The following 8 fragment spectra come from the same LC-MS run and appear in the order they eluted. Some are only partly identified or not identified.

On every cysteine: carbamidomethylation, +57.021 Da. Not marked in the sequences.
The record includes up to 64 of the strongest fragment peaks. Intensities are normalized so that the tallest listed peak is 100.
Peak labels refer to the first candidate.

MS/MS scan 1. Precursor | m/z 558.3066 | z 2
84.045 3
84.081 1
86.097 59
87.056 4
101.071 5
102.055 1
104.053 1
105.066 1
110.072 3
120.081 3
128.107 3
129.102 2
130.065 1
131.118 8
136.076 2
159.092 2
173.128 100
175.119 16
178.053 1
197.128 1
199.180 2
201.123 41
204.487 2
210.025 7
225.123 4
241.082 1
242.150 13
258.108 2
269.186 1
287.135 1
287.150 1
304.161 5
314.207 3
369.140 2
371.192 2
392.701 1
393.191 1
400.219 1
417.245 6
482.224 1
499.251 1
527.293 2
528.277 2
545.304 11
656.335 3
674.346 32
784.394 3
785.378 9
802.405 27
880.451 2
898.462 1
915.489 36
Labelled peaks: -
Proposed sequence: no peptide assigned
Observed mass: 1114.599 Da

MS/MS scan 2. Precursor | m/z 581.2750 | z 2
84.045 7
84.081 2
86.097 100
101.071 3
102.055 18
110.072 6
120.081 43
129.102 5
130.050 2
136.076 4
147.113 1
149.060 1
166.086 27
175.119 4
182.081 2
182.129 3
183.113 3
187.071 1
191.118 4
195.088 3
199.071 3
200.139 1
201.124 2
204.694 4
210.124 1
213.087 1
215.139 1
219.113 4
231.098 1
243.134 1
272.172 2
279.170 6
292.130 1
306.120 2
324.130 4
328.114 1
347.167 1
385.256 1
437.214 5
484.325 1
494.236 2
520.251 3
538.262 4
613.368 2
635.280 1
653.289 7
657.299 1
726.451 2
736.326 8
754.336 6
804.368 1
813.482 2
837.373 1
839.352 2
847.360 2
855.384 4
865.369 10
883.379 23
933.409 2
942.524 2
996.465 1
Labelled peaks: 166.086 = y1; 279.170 = y2; 195.088 = b2; 324.130 = b3; 437.214 = b4; 538.262 = b5; 653.289 = b6; 754.336 = b7; 883.379 = b8; 996.465 = b9; 306.120 = b3-H2O; 520.251 = b5-H2O; 635.280 = b6-H2O; 736.326 = b7-H2O; 865.369 = b8-H2O; 855.384 = a8; 187.071 = int(GE); 213.087 = int(TE-H2O); 215.139 = int(LT); 231.098 = int(TE); 243.134 = int(EL); 84.045 = immonium E-H2O; 86.097 = immonium L/I; 102.055 = immonium E; 110.072 = immonium H; 120.081 = immonium F
Proposed sequence: HGELTDTEIF (prob. 99%)
Observed mass: 1160.535 Da

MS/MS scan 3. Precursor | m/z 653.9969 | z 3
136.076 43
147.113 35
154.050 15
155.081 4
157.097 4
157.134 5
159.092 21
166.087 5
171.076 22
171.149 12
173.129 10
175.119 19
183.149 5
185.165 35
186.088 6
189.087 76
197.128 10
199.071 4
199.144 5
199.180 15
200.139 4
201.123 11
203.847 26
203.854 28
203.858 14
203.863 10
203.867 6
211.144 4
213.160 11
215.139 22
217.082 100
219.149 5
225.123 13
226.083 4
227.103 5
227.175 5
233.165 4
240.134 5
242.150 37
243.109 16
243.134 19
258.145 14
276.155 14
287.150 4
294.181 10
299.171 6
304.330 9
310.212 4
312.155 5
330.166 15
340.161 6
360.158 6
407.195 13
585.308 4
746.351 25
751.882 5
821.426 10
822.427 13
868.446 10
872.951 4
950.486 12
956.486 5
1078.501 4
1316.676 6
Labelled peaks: 147.113 = y1; 276.155 = y2; 407.195 = y3; 746.351 = y6; 956.486 = y8; 585.308 = y10++; 1316.676 = y11; 751.882 = y12++; 217.082 = b2; 330.166 = b3; 258.145 = y2-H2O; 199.071 = b2-H2O; 312.155 = b3-H2O; 189.087 = a2; 340.161 = int(PNQ); 159.092 = immonium W
Proposed sequence: SEIQWFGRPLPNQMEK (prob. 99%)
Observed mass: 1958.969 Da

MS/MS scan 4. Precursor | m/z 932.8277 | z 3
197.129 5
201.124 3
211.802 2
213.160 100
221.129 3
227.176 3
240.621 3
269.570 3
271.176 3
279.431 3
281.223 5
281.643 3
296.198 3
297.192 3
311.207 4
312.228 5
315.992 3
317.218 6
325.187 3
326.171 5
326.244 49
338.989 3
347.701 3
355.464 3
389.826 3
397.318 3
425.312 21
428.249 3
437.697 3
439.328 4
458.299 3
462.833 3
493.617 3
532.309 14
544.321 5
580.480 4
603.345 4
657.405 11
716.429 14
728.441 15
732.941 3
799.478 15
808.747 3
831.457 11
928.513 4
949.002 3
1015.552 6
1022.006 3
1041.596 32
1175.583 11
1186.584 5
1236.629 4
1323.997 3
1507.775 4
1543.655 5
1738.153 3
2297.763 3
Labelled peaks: 317.218 = y3; 532.309 = y5; 603.345 = y6; 716.429 = y7; 831.457 = y8; 1041.596 = y10; 1022.006 = y20++; 1186.584 = y23++; 213.160 = b2; 326.244 = b3; 425.312 = b4; 1507.775 = b15; 428.249 = y4-NH3; 397.318 = a4; 227.176 = int(LI); 326.171 = int(PLD); 439.328 = int(LIVI)
Proposed sequence: VLIVITDGEQTTTGGFTPLDIASQGIK with a sodium ion in place of a proton (+21.982 Da) (unlocalised) (prob. 40%); or none of these (prob. 60%)
Observed mass: 2795.461 Da

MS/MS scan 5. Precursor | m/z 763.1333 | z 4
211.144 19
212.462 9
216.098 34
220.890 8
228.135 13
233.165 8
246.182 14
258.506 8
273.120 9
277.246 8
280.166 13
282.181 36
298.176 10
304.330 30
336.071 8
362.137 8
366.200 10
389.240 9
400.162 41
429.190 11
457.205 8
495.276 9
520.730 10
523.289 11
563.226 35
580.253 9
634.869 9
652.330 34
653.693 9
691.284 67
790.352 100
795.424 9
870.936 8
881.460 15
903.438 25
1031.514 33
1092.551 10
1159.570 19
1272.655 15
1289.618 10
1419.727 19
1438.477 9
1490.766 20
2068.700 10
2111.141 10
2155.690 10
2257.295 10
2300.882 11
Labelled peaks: 1031.514 = y8; 1159.570 = y9; 1272.655 = y10; 1419.727 = y11; 1490.766 = y12; 400.162 = b3; 563.226 = b4; 691.284 = b5; 790.352 = b6; 903.438 = b7; 211.144 = int(PL); 216.098 = int(SQ); 228.135 = int(QV); 273.120 = int(SQG); 280.166 = int(SPL-H2O); 282.181 = int(PLA); 298.176 = int(SPL); 429.190 = int(HYQ)
Proposed sequence: DFHYQVLSQGSSPLAFIQEHVQKYVE (prob. 90%)
Observed mass: 3048.504 Da

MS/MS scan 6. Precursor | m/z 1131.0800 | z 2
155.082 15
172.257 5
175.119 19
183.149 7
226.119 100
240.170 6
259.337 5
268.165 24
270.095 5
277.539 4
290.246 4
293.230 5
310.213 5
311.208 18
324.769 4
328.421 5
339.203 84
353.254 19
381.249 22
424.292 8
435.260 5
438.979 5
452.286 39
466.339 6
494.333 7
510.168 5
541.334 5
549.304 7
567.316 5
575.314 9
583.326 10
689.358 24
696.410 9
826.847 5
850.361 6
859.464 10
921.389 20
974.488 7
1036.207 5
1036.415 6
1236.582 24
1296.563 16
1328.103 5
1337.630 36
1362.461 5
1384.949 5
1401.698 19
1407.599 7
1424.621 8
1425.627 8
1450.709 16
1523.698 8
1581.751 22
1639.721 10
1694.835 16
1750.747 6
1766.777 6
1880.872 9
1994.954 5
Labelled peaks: -
Proposed sequence: unknown
Observed mass: 2260.145 Da

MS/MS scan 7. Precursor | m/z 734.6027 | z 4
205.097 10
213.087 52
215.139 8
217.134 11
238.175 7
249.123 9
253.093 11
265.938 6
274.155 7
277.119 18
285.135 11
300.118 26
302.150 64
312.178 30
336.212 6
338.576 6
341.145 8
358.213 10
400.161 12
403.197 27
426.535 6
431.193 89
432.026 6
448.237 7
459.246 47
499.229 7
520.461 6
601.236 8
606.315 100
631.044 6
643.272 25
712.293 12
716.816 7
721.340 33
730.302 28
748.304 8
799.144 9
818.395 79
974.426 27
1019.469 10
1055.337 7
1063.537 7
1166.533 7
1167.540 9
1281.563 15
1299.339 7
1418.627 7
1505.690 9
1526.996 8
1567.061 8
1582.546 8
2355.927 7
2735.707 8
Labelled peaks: 312.178 = y2; 459.246 = y3; 606.315 = y4; 721.340 = y5; 818.395 = y6; 1019.469 = y8; 1166.533 = y9; 1281.563 = y10; 1418.627 = y11; 300.118 = int(PDS); 302.150 = int(PGF); 358.213 = int(PFL); 400.161 = int(FHD); 431.193 = int(PGFE); 499.229 = int(VFHD); 643.272 = int(PGFEPD); 1167.540 = y9 M+1
Proposed sequence: ALPGFEPDSPFLVFHDFSNPDFFHR (prob. 90%)
Observed mass: 2934.382 Da

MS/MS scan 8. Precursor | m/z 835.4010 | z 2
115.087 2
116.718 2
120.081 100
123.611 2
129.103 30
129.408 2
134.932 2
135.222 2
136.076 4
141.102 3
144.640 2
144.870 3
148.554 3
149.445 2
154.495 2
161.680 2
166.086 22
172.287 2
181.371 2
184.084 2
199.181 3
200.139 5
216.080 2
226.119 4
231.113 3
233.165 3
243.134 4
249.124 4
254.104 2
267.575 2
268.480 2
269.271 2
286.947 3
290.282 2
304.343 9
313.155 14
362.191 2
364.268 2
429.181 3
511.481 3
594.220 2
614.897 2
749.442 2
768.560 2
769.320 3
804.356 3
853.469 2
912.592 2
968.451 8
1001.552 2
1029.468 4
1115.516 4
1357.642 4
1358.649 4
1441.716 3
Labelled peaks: 166.086 = y1; 313.155 = y2; 200.139 = b2; 968.451 = b9; 1115.516 = b10; 1357.642 = b12; 226.119 = int(PQ); 243.134 = int(LE); 429.181 = int(PAME); 120.081 = immonium F; 1358.649 = b12 M+1
Proposed sequence: AKPQPAMEDFLEFF (prob. 75%); or none of these (prob. 25%)
Observed mass: 1668.787 Da

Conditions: Enzyme used for proteolysis: trypsin. Acquisition instrument: Q Exactive.